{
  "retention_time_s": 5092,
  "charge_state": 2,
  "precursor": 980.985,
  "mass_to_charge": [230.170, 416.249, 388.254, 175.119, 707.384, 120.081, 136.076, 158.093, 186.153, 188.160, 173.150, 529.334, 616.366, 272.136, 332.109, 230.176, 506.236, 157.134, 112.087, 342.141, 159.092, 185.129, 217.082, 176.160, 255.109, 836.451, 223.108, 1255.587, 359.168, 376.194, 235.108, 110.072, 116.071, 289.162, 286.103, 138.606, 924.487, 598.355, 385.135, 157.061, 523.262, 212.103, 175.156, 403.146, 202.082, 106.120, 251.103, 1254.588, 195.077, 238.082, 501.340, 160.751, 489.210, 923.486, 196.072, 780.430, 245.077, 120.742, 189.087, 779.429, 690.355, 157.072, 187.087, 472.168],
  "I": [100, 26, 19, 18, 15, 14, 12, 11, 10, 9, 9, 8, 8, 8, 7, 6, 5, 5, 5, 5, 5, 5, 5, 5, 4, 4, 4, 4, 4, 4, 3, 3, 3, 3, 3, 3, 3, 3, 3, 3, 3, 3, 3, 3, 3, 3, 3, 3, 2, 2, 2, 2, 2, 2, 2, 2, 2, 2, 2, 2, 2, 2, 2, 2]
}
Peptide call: [+229.1629]-WLSYGSSEDAIFSNR
Match probability: 99%
Modifications: a TMT 6/10/11-plex tag on the N-terminus | Theoretical neutral mass: 1959.9529 Da | Bond coverage: 11 of 14 | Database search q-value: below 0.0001 | From protein: DNA primase small subunit (Prim1, Q24317) | Residues: 48-62 | Stretches of unproven order: S7-D9, A10-I11
Identified fragments:
m/z 112.087: imm R-17
m/z 120.081: imm F
m/z 136.076: imm Y
m/z 157.134: internal AI-28
m/z 158.093: y1-17
m/z 159.092: imm W
m/z 175.119: y1
m/z 185.129: internal AI
m/z 189.087: internal SE-28
m/z 202.082: internal SN
m/z 217.082: internal SE
m/z 223.108: internal SY-28
m/z 230.170: whole tag
m/z 235.108: internal FS
m/z 245.077: internal ED
m/z 251.103: internal SY
m/z 272.136: y2-17
m/z 289.162: y2
m/z 332.109: internal SED
m/z 359.168: y3-17
m/z 376.194: y3
m/z 388.254: a1
m/z 403.146: internal SEDA
m/z 416.249: b1
m/z 501.340: a2
m/z 506.236: y4-17
m/z 523.262: y4
m/z 529.334: b2
m/z 598.355: b3-18
m/z 616.366: b3
m/z 690.355: y6-17
m/z 707.384: y6
m/z 779.429: b4
m/z 836.451: b5
m/z 923.486: b6
m/z 1254.588: b9
m/z 1255.587: b9 iso1

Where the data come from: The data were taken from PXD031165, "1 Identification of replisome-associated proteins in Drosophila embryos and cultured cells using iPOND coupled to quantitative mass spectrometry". Sample: Drosophila melanogaster. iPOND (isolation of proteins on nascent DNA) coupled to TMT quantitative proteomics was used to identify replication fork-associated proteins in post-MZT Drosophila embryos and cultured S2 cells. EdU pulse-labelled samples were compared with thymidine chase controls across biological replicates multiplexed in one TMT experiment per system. Recorded for this sample: material: whole embryos; time: 3-5 h after egg laying (post-MZT); extract: iPOND streptavidin pull-down of EdU-labelled nascent chromatin; multiplexed conditions: EdU pulse and thymidine chase replicates. Peptides were produced with trypsin as the protease. Method used for fragmentation: HCD.